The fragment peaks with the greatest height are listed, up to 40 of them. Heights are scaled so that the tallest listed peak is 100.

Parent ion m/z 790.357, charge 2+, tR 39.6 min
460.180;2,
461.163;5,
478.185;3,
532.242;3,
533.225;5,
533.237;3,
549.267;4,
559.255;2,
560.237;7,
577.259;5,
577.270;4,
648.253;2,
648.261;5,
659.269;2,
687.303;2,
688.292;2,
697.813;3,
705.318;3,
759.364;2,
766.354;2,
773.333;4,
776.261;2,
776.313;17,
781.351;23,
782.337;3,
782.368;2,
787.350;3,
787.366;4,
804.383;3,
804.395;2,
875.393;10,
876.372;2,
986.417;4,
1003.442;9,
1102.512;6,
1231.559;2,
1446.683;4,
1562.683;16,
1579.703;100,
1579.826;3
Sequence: QGYEVQVQDGEDGR
P(correct): 0.99
Monoisotopic mass: 1578.6910 Da
Explained intensity: 79%
Ions assigned: 533.237 y5+; 648.261 y6+; 776.313 y7+; 875.393 y8+; 1003.442 y9+; 1102.512 y10+; 1231.559 y11+; 697.813 y12++; 478.185 b4+; 577.259 b5+; 705.318 b6+; 804.383 b7+; 986.417 y9-NH3+; 460.180 b4-H2O+; 461.163 b4-NH3+; 559.255 b5-H2O+; 560.237 b5-NH3+; 687.303 b6-H2O+; 688.292 b6-NH3+; 787.366 b7-NH3+; 549.267 a5+; 781.351 prec-H2O++; 1579.703 prec+

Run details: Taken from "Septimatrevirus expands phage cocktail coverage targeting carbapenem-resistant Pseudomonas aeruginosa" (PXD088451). Peptides were produced with trypsin as the protease. MS/MS acquired on timsTOF HT.